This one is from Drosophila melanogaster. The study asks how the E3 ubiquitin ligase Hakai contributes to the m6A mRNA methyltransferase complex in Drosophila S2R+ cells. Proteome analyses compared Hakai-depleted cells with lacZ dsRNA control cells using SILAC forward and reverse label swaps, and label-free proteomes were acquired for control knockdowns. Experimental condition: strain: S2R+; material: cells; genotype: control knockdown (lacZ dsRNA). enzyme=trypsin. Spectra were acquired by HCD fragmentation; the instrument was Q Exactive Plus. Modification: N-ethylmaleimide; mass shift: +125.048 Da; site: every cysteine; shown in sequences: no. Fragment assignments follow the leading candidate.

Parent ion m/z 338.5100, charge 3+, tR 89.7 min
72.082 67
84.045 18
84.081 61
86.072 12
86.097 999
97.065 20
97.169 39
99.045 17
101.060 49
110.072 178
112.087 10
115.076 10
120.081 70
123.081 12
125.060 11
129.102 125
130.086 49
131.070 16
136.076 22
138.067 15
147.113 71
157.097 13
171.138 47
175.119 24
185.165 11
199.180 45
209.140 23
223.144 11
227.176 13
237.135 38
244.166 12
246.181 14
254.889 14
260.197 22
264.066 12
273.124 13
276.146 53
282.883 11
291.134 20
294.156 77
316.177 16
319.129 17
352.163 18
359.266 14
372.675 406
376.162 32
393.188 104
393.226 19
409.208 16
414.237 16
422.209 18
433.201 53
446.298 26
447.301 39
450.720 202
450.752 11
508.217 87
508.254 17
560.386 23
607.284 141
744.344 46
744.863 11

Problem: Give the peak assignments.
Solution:
- 175.12: y_1
- 393.19: y_2
- 508.22: y_3
- 607.28: y_4
- 744.34: y_5
- 372.68: y_5++
- 422.21: y_6++
- 450.72: y_7++
- 376.16: y_2-NH3
- 129.10: GV-CO internal
- 157.10: GV internal
- 209.14: VH-CO internal
- 237.14: VH internal
- 294.16: GVH internal
- 352.16: HVD internal
- 393.23: GVHV internal
- 72.08: V immonium
- 86.10: L/I immonium
- 110.07: H immonium
- 112.09: R-NH3 immonium

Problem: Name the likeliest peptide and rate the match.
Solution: IGVHVDW[Dioxidation]R
Est. probability: 0.90